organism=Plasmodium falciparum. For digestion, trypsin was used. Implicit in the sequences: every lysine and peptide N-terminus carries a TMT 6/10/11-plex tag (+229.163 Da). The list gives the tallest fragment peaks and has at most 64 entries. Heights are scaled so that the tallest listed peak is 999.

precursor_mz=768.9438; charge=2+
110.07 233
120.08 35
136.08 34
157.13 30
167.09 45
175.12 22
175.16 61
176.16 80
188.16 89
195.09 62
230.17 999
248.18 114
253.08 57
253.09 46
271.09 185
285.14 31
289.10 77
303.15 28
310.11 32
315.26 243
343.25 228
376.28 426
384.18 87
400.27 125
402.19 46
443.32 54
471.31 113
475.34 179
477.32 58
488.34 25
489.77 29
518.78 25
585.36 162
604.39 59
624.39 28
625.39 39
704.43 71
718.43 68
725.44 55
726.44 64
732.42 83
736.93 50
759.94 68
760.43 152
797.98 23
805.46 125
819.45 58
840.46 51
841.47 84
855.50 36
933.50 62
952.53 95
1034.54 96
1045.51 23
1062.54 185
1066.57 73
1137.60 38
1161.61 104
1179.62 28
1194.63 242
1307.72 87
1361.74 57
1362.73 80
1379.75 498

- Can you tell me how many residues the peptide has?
  It contains 10 residues.

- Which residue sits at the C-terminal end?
  Lysine (K).

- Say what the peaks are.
  120.08 imm F
230.17 intact tag
315.26 a1
343.25 b1
376.28 y1
400.27 b2
443.32 a3
471.31 b3
475.34 y2
585.36 b4
604.39 y3
704.43 a5
718.43 y4
732.42 b5
759.94 parent-18^2
760.43 parent-17^2
805.46 y5
819.45 b6
933.50 b7
952.53 y6
1034.54 a8
1045.51 b8-17
1062.54 b8
1066.57 y7
1137.60 y8
1161.61 b9
1194.63 y9

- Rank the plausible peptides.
  IGANFSNEVK
Probability: 0.99

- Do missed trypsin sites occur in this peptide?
  No site was missed.

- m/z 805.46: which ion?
  m/z 805.46 is labelled y5, which refers to the last 5 residues (SNEVK), charge 1+.